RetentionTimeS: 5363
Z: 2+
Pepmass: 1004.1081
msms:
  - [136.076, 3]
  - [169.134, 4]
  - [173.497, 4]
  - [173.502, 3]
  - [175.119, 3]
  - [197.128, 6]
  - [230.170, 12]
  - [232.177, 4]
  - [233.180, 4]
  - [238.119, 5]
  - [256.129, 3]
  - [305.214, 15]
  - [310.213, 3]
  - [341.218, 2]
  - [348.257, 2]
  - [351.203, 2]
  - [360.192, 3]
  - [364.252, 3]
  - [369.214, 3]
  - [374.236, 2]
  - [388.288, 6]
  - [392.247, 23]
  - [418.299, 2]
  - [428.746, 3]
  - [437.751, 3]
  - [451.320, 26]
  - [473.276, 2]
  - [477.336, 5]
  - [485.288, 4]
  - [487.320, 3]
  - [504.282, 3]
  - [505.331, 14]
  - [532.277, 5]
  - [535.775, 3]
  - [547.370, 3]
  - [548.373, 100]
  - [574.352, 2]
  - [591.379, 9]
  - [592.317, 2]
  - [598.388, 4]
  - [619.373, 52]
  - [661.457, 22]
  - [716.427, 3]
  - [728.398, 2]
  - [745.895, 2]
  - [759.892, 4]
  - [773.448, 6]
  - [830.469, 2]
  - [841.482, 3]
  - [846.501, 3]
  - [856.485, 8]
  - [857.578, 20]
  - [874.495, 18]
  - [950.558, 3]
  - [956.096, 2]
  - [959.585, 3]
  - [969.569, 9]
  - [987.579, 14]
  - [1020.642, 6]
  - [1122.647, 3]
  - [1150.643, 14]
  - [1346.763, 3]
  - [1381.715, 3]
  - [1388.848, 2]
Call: [+304.2071]-SLNPGTIYPVLPK[+304.2071]
Conf.: 99%
Alternatives: none
PTMs: a TMTpro tag on the N-terminus and a TMTpro tag on K13
Error: -2.2 ppm
Taxon: Rattus norvegicus
Precursor neutral mass: 2006.202 Da
Residues whose order the peaks leave open: P9-V10
Identified fragments: [(451.320, "y1+"), (548.373, "y2+"), (661.457, "y3+"), (857.578, "y5+"), (1020.642, "y6+"), (1388.848, "y10+"), (392.247, "b1+"), (505.331, "b2+"), (619.373, "b3+"), (716.427, "b4+"), (773.448, "b5+"), (874.495, "b6+"), (987.579, "b7+"), (1150.643, "b8+"), (1346.763, "b10+"), (487.320, "b2-H2O+"), (856.485, "b6-H2O+"), (969.569, "b7-H2O+"), (364.252, "a1+"), (477.336, "a2+"), (591.379, "a3+"), (846.501, "a6+"), (959.585, "a7+"), (1122.647, "a8+"), (169.134, "internal PV-CO"), (197.128, "internal PV"), (238.119, "internal PGT-H2O"), (256.129, "internal PGT"), (310.213, "internal PVL"), (360.192, "internal YPV"), (369.214, "internal PGTI"), (473.276, "internal IYPV"), (532.277, "internal PGTIY"), (136.076, "immonium Y"), (305.214, "intact tag")]

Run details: Sample species: Rattus norvegicus. Recorded for this sample: material: whole brain. Proteins were subjected to digestion with trypsin. MS2 spectra: HCD, acquired on Orbitrap Fusion.